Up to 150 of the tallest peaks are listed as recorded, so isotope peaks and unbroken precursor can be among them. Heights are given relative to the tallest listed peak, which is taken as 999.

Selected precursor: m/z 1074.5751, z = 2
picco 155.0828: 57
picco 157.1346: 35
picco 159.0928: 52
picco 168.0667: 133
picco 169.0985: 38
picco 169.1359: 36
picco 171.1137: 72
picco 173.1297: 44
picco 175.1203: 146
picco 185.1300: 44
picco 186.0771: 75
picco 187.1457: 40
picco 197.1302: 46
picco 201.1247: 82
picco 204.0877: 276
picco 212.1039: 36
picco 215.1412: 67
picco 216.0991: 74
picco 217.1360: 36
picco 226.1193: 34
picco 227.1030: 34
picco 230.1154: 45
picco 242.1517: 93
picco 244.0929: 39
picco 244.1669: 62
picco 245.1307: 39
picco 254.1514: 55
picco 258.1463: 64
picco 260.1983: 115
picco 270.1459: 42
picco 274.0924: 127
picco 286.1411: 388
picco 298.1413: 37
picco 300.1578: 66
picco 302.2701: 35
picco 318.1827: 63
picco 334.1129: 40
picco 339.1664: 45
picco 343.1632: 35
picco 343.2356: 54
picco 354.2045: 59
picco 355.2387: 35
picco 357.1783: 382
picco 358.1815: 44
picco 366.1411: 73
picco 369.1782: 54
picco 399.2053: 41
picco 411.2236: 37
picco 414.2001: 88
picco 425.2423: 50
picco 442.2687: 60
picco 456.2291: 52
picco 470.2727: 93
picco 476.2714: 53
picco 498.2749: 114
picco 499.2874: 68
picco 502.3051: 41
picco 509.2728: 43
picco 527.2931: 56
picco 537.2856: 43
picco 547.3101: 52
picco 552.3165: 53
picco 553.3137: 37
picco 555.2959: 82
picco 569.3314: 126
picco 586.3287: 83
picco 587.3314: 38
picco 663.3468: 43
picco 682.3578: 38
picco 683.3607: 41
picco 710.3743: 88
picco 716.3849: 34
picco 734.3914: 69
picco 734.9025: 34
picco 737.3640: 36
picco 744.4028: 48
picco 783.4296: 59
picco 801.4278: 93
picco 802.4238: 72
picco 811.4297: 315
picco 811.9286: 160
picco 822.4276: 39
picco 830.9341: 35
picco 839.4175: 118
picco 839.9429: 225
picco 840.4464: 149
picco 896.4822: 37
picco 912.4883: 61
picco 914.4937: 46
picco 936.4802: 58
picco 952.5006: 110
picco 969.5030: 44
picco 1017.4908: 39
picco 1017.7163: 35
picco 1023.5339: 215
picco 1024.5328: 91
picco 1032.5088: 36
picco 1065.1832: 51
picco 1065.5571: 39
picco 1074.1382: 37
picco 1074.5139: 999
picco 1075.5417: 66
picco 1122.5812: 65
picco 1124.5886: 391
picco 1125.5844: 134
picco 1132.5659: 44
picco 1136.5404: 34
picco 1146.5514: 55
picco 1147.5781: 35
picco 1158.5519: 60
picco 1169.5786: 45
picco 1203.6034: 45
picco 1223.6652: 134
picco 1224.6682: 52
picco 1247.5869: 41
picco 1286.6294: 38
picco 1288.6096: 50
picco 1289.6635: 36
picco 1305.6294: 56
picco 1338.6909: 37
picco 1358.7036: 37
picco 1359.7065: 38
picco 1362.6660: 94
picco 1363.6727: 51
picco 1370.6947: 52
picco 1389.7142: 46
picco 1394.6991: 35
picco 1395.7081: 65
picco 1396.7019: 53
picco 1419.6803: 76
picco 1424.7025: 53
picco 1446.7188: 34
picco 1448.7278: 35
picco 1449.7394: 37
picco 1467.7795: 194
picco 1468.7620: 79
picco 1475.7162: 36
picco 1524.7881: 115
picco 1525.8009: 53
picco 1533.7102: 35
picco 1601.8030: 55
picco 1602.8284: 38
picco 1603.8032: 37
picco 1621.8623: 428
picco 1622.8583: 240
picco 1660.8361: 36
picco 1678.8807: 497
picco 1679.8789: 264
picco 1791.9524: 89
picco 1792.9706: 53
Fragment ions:
mz,ion
260.1983,y2 +IK
476.2714,y4 +TD
547.3101,y5 +A
710.3743,y6 +Y
839.4175,y7 +E
952.5006,y8 +L
1023.5339,y9 +A
1124.5886,y10 +T
1223.6652,y11 +V
1467.7795,y13 +PF
734.3914,y13^2+
1524.7881,y14 +G
1621.8623,y15 +P
811.4297,y15^2+
1678.8807,y16 +G
839.9429,y16^2+
1791.9524,y17 +L
896.4822,y17^2+
286.1411,b3 +DGL
357.1783,b4 +A
830.9341,y16-H2O^2+
339.1664,b4-H2O
509.2728,b6-H2O
663.3468,b8-H2O
258.1463,a3
1065.5571,precursor-H2O^2+
155.0828,int(GP)
157.1346,int(LA-CO)
171.1137,int(GL)
173.1297,int(VT-CO)
185.1300,int(LA)
201.1247,int(VT)
212.1039,int(GPG)
217.1360,int(PF-CO)
242.1517,int(GLA)
245.1307,int(PF)
399.2053,int(PGPF)
498.2749,int(PGPFV)
358.1815,b4 iso1
811.9286,y15^2+ iso1
840.4464,y16^2+ iso1
1024.5328,y9 iso1
1125.5844,y10 iso1
1224.6682,y11 iso1
1525.8009,y14 iso1
1622.8583,y15 iso1
1679.8789,y16 iso1
1792.9706,y17 iso1
Rank 1: DGLALGPGPFVTALEYATDIK
ID confidence: firm
Modifications: none
Calculated monoisotopic mass: 2147.1150 Da
Mass error: +9.6 ppm
Intensity explained: 48%
Measured neutral mass: 2147.136 Da
Order not shown by the fragments: D1-L3, P9-F10, T18-D19, I20-K21

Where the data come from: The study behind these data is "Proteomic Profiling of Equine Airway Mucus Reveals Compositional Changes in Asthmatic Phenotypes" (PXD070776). Sample from Equus caballus. Sample details: material: airway mucus from bronchoalveolar lavage fluid; extract: Alcian Blue precipitated mucus pellet, FASP tryptic digest. The enzyme used for digestion was trypsin. The mass spectrometer used was Q Exactive HF, with HCD as the fragmentation method.